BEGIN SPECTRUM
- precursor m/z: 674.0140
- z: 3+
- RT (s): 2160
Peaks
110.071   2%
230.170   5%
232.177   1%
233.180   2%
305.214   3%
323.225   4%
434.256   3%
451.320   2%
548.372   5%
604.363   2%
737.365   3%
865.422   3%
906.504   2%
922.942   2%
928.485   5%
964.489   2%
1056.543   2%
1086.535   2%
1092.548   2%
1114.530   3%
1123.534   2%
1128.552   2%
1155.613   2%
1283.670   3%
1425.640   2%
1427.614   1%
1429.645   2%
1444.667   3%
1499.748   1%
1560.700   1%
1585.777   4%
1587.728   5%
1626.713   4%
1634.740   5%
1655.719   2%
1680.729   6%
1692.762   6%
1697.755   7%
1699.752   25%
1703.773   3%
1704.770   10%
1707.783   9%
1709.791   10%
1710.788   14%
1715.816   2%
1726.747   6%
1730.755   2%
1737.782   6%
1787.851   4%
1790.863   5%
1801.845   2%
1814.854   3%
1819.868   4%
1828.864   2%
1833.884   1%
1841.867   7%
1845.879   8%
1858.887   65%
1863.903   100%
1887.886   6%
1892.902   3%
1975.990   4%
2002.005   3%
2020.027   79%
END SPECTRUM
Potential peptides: unknown

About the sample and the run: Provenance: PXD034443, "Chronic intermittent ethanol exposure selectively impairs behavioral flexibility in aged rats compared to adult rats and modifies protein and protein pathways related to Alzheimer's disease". The biological source of the sample is Rattus norvegicus. Sample conditions: material: hippocampus; time: young adult (8 weeks old at start); tmt mix: ethanol gavage and water gavage rats; fraction: 16. Enzymatic digestion was performed using trypsin. The mass spectrometer used for acquisition was Q Exactive HF.